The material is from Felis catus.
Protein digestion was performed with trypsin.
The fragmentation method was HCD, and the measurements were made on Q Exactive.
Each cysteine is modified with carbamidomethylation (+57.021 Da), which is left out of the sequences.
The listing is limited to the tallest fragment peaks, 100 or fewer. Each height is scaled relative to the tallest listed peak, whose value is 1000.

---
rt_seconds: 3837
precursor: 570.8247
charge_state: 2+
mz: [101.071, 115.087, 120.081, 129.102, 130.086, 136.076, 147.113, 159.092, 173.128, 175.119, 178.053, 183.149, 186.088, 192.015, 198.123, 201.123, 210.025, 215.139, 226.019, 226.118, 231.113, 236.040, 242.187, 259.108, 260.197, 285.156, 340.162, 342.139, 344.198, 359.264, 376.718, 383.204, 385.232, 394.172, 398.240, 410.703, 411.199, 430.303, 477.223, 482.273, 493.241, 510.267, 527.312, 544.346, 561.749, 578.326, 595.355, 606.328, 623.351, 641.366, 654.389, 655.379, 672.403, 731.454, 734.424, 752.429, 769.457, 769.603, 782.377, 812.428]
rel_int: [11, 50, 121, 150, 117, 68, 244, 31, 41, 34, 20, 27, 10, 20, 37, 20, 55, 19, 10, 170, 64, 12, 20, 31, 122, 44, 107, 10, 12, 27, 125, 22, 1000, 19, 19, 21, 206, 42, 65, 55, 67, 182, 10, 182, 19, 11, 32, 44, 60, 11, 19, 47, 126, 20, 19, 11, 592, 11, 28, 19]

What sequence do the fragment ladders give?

The precursor at m/z 570.8247 with charge 2+ has a neutral mass of 1139.635 Da.

y ions in order from the C-terminus, measured from water plus a proton (19.018):
y1 147.113: +128.095 = K
y2 260.197: +113.084 = L/I
y3 359.264: +99.067 = V
y4 430.303: +71.039 = A
y5 544.346: +114.043 = N
y6 672.403: +128.057 = Q
y7 769.457: +97.054 = P
From the last y ion to the intact peptide (MH+): 371.19 = a gap, not read here

Series: b; read from: N-terminus; start: a proton (1.007):
b2 259.108: +258.101 = maybe E + E
b ion 782.377: +523.269 = a gap, not read here
Gap from the last b ion to MH+ - H2O: 340.25 = a gap, not read here

The complement of y 769.457 lies 113.08 from b 259.108: L/I

Combined: {258.101}LPQNAVLK. These steps give only the mass of each gap. L is written for L/I.

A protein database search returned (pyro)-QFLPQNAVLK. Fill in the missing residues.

Gap 258.101 -> (pyro)-QF (258.100)
Peptide mass: 1139.634 Da (calculated).

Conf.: 99%
Peak labels:
101.071	immonium Q
120.081	immonium F
129.102	y1-H2O
130.086	y1-NH3
147.113	y1
186.088	internal NA
198.123	internal PQ-CO
226.118	internal PQ
231.113	a2
242.187	y2-H2O
259.108	b2
260.197	y2
285.156	internal NAV
340.162	internal PQN
344.198	a3
359.264	y3
376.718	y7-NH3++
385.232	y7++
398.240	internal NAVL
411.199	internal PQNA
430.303	y4
510.267	internal PQNAV
544.346	y5
623.351	internal PQNAVL
655.379	y6-NH3
672.403	y6
752.429	y7-NH3
769.457	y7
782.377	b7